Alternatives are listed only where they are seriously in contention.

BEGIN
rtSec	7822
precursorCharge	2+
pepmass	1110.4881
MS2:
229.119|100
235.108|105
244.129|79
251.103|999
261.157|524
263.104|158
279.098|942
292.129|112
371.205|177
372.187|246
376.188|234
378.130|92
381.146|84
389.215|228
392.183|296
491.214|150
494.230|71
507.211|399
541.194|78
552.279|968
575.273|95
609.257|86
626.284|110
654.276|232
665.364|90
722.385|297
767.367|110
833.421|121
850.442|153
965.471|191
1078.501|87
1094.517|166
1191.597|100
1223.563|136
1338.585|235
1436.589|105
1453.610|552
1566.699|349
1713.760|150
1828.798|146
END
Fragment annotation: 261.157 is y2 +NK | 389.215 is y3 +Q | 552.279 is y4 +Y | 665.364 is y5 +I | 722.385 is y6 +G | 850.442 is y7 +Q | 965.471 is y8 +D | 1094.517 is y9 +E | 1223.563 is y10 +E | 1338.585 is y11 +D | 1453.610 is y12 +D | 1566.699 is y13 +L | 1713.760 is y14 +F | 1828.798 is y15 +D | 279.098 is b2 +DY | 392.183 is b3 +L | 507.211 is b4 +D | 654.276 is b5 +F | 767.367 is b6 +L | 244.129 is y2-NH3 | 371.205 is y3-H2O | 372.187 is y3-NH3 | 833.421 is y7-NH3 | 1436.589 is y12-NH3 | 251.103 is a2 | 626.284 is a5 | 229.119 is int LD | 235.108 is int DF-CO | 263.104 is int DF | 292.129 is int YQ | 376.188 is int LDF | 491.214 is int DFLD
Possible peptides:
* DYLDFLDDEEDQGIYQNK	secure
Chemical formula: C97H138N22O38 | Precursor mass error: +3.3 ppm | Intensity explained: 93% | Cleavages seen: 15 of 17 | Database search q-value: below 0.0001 | Species: Mus musculus

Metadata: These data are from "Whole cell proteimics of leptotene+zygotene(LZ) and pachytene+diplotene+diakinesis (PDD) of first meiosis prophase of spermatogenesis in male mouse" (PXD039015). The analysed material came from Mus musculus. The protease here was trypsin. MS2 spectra: HCD, acquired on Q Exactive Plus.